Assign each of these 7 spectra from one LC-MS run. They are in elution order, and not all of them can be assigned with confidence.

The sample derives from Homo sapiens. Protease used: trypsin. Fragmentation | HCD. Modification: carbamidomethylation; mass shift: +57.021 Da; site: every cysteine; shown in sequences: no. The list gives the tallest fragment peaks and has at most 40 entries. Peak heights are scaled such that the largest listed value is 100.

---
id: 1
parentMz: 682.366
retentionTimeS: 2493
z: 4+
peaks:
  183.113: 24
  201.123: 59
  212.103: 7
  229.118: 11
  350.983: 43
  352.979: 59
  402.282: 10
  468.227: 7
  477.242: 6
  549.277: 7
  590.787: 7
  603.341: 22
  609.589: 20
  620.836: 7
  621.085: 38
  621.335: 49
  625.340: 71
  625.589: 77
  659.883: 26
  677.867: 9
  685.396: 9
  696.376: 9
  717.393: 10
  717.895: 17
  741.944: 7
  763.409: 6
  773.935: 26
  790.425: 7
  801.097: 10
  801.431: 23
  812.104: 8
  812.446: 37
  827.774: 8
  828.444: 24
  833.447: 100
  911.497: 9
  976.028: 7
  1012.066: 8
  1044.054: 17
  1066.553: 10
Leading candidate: EVPNTVHQFQLDITVKM(+15.99)GRDKVR 0.90
Observed mass: 2725.435 Da
Order taken from the database: E1-V2, N4-V6, H7-Q8, F9-Q10, T14-D20, K21-R23
Peaks accounted for: 833.447 y21+++ | 625.589 y21++++ isotope | 625.340 y21++++ | 201.123 a2+ | 659.883 y11++ | 773.935 y13++ | 801.431 y20+++ isotope | 603.341 y10++ | 1044.054 y17++ | 717.895 y12++ isotope | 229.118 b2+ | 717.393 y12++ | 402.282 y3+ | 801.097 y20+++ | 677.867 precursor-H2O++++ | 685.396 y12-CH4SO++ | 696.376 y17+++ | 911.497 y15++ | 1012.066 y17-CH4SO++ | 590.787 b10++ | 741.944 y13-CH4SO++ | 549.277 internal PNTVH

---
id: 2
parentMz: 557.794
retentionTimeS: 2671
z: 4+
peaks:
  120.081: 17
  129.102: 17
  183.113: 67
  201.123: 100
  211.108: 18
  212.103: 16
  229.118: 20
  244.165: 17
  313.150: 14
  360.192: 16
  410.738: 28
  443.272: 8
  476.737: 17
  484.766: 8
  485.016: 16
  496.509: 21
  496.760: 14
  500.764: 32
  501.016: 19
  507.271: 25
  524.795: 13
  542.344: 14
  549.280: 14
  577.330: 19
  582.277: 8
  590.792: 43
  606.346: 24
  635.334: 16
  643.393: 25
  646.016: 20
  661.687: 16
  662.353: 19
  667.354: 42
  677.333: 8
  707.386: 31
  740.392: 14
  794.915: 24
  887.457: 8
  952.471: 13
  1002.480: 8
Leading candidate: EVPNTVHQFQLDITVKM(+15.99)GR 0.90
Observed mass: 2227.147 Da
Order taken from the database: E1-V2, P3-V6, H7-Q8, F9-Q10, L11-D12, K16-R19
Peaks accounted for: 201.123 a2+ | 590.792 b10++ | 667.354 y17+++ | 500.764 y17++++ | 707.386 y6+ | 410.738 y7++ | 507.271 y4+ | 643.393 y6-CH4SO+ | 794.915 y13++ | 606.346 y5+ | 229.118 b2+ | 501.016 y17++++ isotope | 662.353 y11++ | 211.108 b2-H2O+ | 120.081 immonium F | 212.103 internal PN | 313.150 internal PNT | 549.280 internal PNTVH | 542.344 y5-CH4SO+ | 524.795 y9++ | 677.333 internal PNTVHQ | 582.277 b10-NH3++ | 443.272 y4-CH4SO+

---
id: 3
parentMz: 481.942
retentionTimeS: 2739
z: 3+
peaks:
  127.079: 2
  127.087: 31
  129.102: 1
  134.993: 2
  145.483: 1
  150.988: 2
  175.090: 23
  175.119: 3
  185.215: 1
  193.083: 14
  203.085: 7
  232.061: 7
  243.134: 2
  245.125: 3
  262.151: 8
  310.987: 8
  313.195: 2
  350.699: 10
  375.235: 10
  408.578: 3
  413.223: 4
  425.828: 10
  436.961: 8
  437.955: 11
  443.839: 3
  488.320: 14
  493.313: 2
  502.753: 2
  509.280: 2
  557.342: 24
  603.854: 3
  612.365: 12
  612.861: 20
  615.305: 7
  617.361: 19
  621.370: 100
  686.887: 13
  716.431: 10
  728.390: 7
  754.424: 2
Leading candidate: AMQQRIVELISR 0.99
Observed mass: 1442.804 Da
Order taken from the database: none
Peaks accounted for: 621.370 y10++ | 557.342 y9++ | 175.090 a2+ | 612.861 y10-NH3++ | 617.361 y5+ | 488.320 y4+ | 686.887 y11++ | 612.365 y10-H2O++ | 375.235 y3+ | 716.431 y6+ | 262.151 y2+ | 615.305 b5+ | 203.085 b2+ | 728.390 b6+ | 413.223 internal QQR | 175.119 y1+ | 245.125 y2-NH3+ | 493.313 y8++ | 243.134 internal EL

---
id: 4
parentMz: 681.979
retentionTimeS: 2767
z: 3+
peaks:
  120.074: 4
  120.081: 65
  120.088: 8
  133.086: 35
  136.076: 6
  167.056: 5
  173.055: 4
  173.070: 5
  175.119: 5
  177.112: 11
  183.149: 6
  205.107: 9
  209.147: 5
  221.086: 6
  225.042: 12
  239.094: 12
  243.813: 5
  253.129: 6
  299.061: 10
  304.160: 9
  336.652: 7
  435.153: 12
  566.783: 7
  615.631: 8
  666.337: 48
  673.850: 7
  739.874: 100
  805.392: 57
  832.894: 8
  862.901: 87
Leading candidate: DGFDMFAQTRGNSLAEQ(+0.98)R 0.60 / DGFDMFAQTRGN(+0.98)SLAEQR 0.20 / DGFDMFAQ(+0.98)TRGNSLAEQR 0.10
These differ only in where the modification sits.
Observed mass: 2042.915 Da
Peaks accounted for for the leading candidate: 739.874 y13++ | 862.901 y15++ | 120.081 immonium F | 805.392 y14++ | 666.337 y12++ | 435.153 b4+ | 304.160 y2+ | 566.783 y10++ | 175.119 y1+ | 173.055 b2+

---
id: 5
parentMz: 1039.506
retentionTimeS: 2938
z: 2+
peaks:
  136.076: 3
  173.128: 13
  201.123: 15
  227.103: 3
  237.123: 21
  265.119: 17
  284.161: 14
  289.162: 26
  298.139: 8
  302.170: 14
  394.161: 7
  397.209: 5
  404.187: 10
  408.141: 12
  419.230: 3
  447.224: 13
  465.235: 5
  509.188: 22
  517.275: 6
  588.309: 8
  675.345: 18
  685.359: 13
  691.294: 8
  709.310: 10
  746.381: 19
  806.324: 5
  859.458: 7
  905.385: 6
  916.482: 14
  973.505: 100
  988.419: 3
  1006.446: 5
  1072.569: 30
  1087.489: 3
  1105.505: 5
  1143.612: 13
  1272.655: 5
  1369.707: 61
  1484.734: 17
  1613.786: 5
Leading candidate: TVTYEDPQ(+0.98)AVGGLASALDNR 0.99
Observed mass: 2076.997 Da
Order taken from the database: T1-V2, N19-R20
Peaks accounted for: 973.505 y10+ | 1369.707 y14+ | 1072.569 y11+ | 289.162 y2+ | 509.188 internal TYED | 237.123 internal TY-CO | 746.381 y7+ | 675.345 y6+ | 1484.734 y15+ | 265.119 internal TY | 201.123 b2+ | 302.170 b3+ | 916.482 y9+ | 284.161 b3-H2O+ | 1143.612 y12+ | 447.224 b4-H2O+ | 685.359 y14++ | 173.128 a2+ | 408.141 internal YED | 404.187 y3+ | 709.310 b6+ | 298.139 internal PQ(+0.98)A | 588.309 y5+ | 691.294 b6-H2O+ | 394.161 internal TYE | 859.458 y8+ | 517.275 y4+ | 1272.655 y13+ | 1006.446 b9+ | 1105.505 b10+ | 1613.786 y16+ | 465.235 b4+ | 397.209 internal PQ(+0.98)AV | 988.419 b9-H2O+ | 227.103 internal PQ(+0.98) | 136.076 immonium Y | 1087.489 b10-H2O+

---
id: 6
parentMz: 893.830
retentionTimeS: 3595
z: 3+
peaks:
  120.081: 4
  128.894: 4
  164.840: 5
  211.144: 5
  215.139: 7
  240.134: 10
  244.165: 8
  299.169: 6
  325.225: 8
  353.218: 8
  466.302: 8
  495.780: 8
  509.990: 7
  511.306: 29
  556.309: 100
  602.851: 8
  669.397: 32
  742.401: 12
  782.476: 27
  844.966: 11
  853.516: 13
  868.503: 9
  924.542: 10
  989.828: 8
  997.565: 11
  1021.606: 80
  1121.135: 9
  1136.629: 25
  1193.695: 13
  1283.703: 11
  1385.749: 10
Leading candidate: SSPLIEKLQANLTFDPAALLPGASPK isolated at M+1 0.85
Observed mass: 2678.468 Da (M+1 peak)
Order taken from the database: S1-L8, Q9-T13, P21-S24, P25-K26
Peaks accounted for: 556.309 y6+ | 1021.606 y11+ | 669.397 y7+ | 511.306 y11++ | 782.476 y8+ | 1136.629 y12+ | 853.516 y9+ | 1283.703 y13+ | 240.134 internal PAA | 924.542 y10+ | 868.503 b8+ | 466.302 internal PAALL | 353.218 internal PAAL | 244.165 y2+ | 215.139 internal LT | 299.169 internal ANL | 211.144 internal PL | 120.081 immonium F

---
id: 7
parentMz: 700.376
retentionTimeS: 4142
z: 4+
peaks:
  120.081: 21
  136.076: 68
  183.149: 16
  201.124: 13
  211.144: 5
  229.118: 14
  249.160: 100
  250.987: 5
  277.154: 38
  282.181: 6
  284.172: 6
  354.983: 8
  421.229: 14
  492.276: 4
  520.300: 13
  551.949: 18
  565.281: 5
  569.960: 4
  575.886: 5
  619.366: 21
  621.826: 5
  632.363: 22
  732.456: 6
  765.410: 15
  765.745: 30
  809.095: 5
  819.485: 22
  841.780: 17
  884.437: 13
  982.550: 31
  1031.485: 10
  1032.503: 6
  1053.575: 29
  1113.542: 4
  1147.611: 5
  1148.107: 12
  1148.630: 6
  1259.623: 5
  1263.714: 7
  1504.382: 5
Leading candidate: YIVEPLSKEEAEFPIAYSIVVHHK 0.90
Observed mass: 2797.475 Da
Order taken from the database: Y1-I2, V3-E4, P5-F13, P14-I15, H23-K24
Peaks accounted for: 249.160 a2+ | 136.076 immonium Y | 277.154 b2+ | 982.550 y8+ | 765.745 y20+++ isotope | 1053.575 y9+ | 819.485 y7+ | 632.363 y11++ | 120.081 immonium F | 619.366 y5+ | 183.149 internal PL-CO | 765.410 y20+++ | 229.118 internal VE | 421.229 y3+ | 520.300 y4+ | 201.124 internal LS | 1148.107 y20++ isotope | 1263.714 y11+ | 282.181 internal PIA | 284.172 y2+ | 732.456 y6+ | 1147.611 y20++ | 211.144 internal PL | 621.826 b11-NH3++